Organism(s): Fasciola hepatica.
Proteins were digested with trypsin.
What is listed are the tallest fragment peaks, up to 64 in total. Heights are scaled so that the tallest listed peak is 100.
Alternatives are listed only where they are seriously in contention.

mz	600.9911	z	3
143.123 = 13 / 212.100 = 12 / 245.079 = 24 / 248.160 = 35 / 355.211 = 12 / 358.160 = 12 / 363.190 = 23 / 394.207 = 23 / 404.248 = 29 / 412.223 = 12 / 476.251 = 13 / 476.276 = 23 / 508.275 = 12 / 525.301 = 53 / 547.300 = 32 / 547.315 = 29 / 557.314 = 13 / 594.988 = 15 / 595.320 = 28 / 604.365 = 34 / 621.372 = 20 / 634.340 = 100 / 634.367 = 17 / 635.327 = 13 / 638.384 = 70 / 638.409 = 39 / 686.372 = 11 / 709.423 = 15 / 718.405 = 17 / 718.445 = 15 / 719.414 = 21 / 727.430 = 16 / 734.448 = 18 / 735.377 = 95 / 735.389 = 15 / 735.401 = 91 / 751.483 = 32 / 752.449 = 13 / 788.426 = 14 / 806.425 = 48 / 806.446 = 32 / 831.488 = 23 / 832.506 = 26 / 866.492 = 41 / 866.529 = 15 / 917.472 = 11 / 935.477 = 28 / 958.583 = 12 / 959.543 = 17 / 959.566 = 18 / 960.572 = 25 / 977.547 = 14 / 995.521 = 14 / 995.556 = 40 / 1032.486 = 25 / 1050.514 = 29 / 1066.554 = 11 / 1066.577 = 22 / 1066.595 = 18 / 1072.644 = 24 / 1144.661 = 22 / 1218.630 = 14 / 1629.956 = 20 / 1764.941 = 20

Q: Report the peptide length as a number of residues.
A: Length: 17 residues.

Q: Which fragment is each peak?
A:
248.16 → y2 +TK
363.19 → y3 +D
476.28 → y4 +L
547.32 → y5 +A
634.34 → y6 +S
735.39 → y7 +T
806.43 → y8 +A
935.48 → y9 +E
1050.51 → y10 +D
212.10 → b2 +NP
412.22 → b4 +SL
525.30 → b5 +L
638.38 → b6 +L
751.48 → b7 +L
866.49 → b8 +D
995.56 → b9 +E
1066.58 → b10 +A
788.43 → y8-H2O
917.47 → y9-H2O
1032.49 → y10-H2O
686.37 → y13-H2O²⁺
394.21 → b4-H2O
508.28 → b5-NH3
621.37 → b6-NH3
734.45 → b7-NH3
977.55 → b9-H2O
594.99 → p-H2O³⁺
595.32 → p-NH3³⁺
245.08 → int(DE)
358.16 → int(LDE)

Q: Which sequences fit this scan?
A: NPSLLLLDEATSALDTK, firm, 99%

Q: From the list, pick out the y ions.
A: y2, y3, y4, y5, y6, y7, y8, y9 and y10.

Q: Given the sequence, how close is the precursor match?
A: Since the calculated m/z is 600.9912, the error works out to -0.1 ppm.

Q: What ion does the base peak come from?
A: m/z 634.340: y6, the last 6 residues (SALDTK), charge 1+.